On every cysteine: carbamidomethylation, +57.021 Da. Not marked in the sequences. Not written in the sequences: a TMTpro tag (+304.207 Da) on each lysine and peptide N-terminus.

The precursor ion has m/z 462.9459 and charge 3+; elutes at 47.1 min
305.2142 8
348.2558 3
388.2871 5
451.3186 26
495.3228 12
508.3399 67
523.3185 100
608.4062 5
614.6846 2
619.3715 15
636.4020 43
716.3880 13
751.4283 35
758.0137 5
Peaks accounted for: y1 (451.32), y2 (508.34), b2 (523.32), b3 (636.40), b4 (751.43), y3-NH3 (619.37), a1 (348.26), a2 (495.32), a3 (608.41), cleaved tag (305.21)
Top hit: AFIDQGK [99%]
Modifications: only the fixed ones; Monoisotopic mass: 1385.8164 Da; Intensity explained: 93%; Cleavages seen: 5 of 6; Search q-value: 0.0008; Measured neutral mass: 1385.816 Da; Residues whose order the peaks leave open: A1-F2

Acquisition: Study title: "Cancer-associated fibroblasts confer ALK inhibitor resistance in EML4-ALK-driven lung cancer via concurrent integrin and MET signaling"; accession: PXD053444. Biological source: Homo sapiens. Recorded for this sample: run type: fraction series; extract: whole proteome (no phospho-enrichment); tmt channels: vehicle (DMSO) or ALK inhibitor (AL1), monoculture or coculture with fibroblasts, 4 replicates each; fraction: 18. Enzyme used for proteolysis: trypsin. The instrument used was Q Exactive.